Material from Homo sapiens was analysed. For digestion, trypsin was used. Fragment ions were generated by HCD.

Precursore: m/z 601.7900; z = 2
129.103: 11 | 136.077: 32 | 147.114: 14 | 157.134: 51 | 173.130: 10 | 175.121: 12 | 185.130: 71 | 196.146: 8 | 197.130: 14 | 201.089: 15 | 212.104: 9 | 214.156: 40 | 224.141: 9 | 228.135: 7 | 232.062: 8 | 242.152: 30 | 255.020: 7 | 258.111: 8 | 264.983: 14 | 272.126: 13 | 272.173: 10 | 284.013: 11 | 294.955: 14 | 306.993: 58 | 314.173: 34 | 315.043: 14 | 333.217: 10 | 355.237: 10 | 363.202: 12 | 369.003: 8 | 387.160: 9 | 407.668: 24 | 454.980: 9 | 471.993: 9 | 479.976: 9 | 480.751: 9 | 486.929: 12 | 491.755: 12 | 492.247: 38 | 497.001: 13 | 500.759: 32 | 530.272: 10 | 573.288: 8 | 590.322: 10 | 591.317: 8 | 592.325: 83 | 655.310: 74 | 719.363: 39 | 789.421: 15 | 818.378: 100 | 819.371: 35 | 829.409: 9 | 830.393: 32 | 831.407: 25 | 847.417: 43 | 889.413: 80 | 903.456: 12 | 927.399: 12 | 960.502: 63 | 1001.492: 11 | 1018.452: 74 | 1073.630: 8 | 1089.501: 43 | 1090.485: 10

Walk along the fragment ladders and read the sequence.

The precursor's neutral mass is 1201.565 Da, given m/z 601.7900 and charge 2+.

y ions read from the C-terminal end; the starting point is water plus a proton (19.018):
y1 175.121: +156.103 = R
y3 363.202: +188.081 = maybe G + M, or S + T; order not shown
y4 492.247: +129.045 = E
y5 655.310: +163.063 = Y
y6 818.378: +163.068 = Y
y7 889.413: +71.035 = A
y8 1018.452: +129.039 = a gap consistent with E
y9 1089.501: +71.049 = A
Mass difference, last y ion to MH+: 113.07 = L/I

The b ladder begins at 1.007 (a proton) and is read from the N-terminus:
b2 185.130: +184.123 = maybe A + L/I; order not shown
b3 314.173: +129.043 = a gap consistent with E

Sequence with mass gaps: LA[129.043 Da]AYYE[188.081 Da]R. L is written for L/I.

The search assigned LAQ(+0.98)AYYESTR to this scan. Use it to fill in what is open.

Q(+0.98) accounts for the 129.043 gap (calc. 129.043).
ST accounts for the 188.081 gap (calc. 188.080).
The whole peptide comes to 1201.562 Da, against 1201.565 measured.

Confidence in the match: fairly confident
Ions assigned:
mz,ion
136.077,imm(Y)
157.134,a2
175.121,y1
185.130,b2
201.089,internal AQ(+0.98)
272.126,internal AQ(+0.98)A
314.173,b3
363.202,y3
492.247,y4
530.272,b5-H2O
655.310,y5
818.378,y6
889.413,y7
1018.452,y8
1089.501,y9